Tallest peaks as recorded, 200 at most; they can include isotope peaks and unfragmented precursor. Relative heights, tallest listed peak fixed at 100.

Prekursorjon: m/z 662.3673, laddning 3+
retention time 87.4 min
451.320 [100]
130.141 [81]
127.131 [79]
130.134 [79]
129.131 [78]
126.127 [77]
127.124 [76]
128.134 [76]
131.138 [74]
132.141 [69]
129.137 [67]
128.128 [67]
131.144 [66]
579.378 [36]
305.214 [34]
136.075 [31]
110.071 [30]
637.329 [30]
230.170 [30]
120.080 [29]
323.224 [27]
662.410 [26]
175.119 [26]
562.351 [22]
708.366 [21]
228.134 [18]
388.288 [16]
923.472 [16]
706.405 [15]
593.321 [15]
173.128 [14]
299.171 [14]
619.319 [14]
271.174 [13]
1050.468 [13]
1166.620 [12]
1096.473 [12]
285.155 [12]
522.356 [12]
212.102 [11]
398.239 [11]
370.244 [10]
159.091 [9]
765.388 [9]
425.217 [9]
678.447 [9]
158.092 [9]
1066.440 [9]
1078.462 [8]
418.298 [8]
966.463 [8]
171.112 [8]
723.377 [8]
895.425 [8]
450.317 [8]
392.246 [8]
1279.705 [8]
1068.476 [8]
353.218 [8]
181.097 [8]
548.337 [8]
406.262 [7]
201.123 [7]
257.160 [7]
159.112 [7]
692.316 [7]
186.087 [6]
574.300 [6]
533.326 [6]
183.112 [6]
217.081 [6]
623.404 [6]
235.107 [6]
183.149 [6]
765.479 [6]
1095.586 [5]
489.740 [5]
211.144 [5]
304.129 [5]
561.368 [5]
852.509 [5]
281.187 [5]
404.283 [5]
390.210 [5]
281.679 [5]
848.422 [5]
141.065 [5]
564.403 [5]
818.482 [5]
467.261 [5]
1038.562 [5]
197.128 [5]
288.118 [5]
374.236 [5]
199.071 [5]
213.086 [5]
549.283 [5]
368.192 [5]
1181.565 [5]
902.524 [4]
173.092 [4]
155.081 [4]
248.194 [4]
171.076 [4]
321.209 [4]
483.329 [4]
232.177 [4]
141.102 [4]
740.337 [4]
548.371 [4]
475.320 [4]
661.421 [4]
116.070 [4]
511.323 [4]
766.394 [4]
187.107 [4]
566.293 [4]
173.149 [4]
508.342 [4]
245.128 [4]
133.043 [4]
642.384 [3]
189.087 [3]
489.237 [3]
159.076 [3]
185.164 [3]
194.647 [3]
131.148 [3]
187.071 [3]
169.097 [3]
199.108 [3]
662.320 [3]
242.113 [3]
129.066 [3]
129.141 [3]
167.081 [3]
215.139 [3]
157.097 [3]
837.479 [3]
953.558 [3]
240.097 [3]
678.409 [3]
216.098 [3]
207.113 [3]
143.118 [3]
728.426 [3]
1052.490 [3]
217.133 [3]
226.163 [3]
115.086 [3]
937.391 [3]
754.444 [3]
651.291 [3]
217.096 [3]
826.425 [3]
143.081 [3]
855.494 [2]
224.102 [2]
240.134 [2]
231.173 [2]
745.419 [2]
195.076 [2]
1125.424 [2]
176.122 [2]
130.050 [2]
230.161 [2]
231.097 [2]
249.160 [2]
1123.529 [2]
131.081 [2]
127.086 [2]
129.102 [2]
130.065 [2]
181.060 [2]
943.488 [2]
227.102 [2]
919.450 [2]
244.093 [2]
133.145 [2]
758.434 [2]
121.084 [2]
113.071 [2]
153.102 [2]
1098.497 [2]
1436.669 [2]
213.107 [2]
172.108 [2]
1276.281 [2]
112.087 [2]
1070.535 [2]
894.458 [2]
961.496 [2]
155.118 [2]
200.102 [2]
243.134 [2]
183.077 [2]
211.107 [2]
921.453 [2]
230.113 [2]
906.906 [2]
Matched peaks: 120.080 immonium F, 121.084 immonium F M+1, 126.127 reporter ion, 127.124 reporter ion, 127.131 reporter ion, 128.128 reporter ion, 128.134 reporter ion, 129.131 reporter ion, 129.137 reporter ion, 129.141 reporter ion, 130.134 reporter ion, 130.141 reporter ion, 131.138 reporter ion, 131.144 reporter ion, 131.148 reporter ion, 132.141 reporter ion, 133.145 reporter ion, 143.118 a2, 153.102 b2-H2O, 171.112 b2, 186.087 internal-GGA, 226.163 y1^2, 228.134 b3, 271.174 a4, 281.679 y2-NH3^2, 285.155 internal-GGAV, 288.118 internal-SEA, 299.171 b4, 305.214 cleaved tag, 370.244 a5, 374.236 y4-H2O^2, 398.239 b5, 451.320 y1, 483.329 a6, 511.323 b6, 561.368 y2-H2O, 562.351 y2-NH3, 579.378 y2, 678.447 y3, 745.419 b8, 765.479 y4, 852.509 y5, 943.488 b10-H2O, 953.558 y6, 961.496 b10
Proposed peptide: LGGAVLSFSEATSSVQK[TMTpro]
P(correct): 99%
PTMs: a TMTpro tag on K17
Theoretical neutral mass: 1984.0802 Da
Precursor mass error: -0.0 ppm
Share of listed intensity explained: 58%
Observed mass: 1984.080 Da
Order not shown by the fragments: L1-G2, S7-F8, S9-E10

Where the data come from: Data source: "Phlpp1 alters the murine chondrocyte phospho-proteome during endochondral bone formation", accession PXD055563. Species of origin: Mus musculus. Conditions of this sample: material: chondrocytes; extract: total protein (unenriched); fraction: 05. Protein digestion was performed with trypsin. Measurements were performed with Orbitrap Fusion Lumos as the instrument.